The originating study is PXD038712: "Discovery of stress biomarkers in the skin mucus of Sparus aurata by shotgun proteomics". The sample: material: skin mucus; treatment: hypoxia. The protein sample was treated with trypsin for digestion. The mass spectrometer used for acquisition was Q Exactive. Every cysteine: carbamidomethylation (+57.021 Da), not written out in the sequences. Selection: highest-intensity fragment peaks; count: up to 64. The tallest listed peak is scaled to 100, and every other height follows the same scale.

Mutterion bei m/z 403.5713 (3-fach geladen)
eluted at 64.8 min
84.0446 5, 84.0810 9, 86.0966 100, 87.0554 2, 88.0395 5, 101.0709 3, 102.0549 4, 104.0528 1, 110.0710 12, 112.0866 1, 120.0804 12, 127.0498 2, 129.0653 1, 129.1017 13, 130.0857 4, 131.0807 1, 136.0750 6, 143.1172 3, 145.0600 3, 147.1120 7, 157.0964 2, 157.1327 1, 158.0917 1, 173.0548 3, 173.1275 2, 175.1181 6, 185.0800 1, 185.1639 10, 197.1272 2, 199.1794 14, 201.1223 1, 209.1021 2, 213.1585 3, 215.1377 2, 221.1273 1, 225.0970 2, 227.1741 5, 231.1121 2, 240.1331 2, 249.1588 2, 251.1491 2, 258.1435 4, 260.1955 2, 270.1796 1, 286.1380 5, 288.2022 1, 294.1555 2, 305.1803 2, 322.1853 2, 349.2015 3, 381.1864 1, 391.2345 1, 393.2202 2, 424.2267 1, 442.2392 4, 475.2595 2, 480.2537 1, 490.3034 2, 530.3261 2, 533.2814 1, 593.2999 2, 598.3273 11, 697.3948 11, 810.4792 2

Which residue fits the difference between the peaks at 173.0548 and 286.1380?
The residue mass of leucine or isoleucine (L/I) is 113.0841, which matches the gap of 113.0832.

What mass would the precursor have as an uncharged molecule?
1207.692 Da, which is the difference m/z − 1.00728 multiplied by 3.

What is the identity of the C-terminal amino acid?
K = lysine.

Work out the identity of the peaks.
K-NH3 immonium (84.0810) | L/I immonium (86.0966) | a(1) (88.0395) | H immonium (110.0710) | y(1)-H2O (129.1017) | y(1)-NH3 (130.0857) | a(2) (145.0600) | y(1) (147.1120) | int. VG (157.0964) | b(2) (173.0548) | int. IV-CO (185.1639) | int. LI-CO (199.1794) | y(2)-NH3 (201.1223) | int. IV (213.1585) | int. HS (225.0970) | int. LI (227.1741) | a(3) (258.1435) | int. IVG (270.1796) | b(3) (286.1380) | int. GVH (294.1555) | y(3) (305.1803) | y(7)++ (349.2015) | int. GVHS (381.1864) | int. VGVH (393.2202) | y(4)-H2O (424.2267) | y(4) (442.2392) | y(6) (598.3273) | y(7) (697.3948) | y(8) (810.4792)

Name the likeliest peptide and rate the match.
DGLIIVGVHSAK (99%)

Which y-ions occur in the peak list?
y1, y3, y4, y6, y7 and y8.

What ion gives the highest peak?
Peak at m/z 86.0966, assigned L/I immonium: the immonium ion of leucine or isoleucine.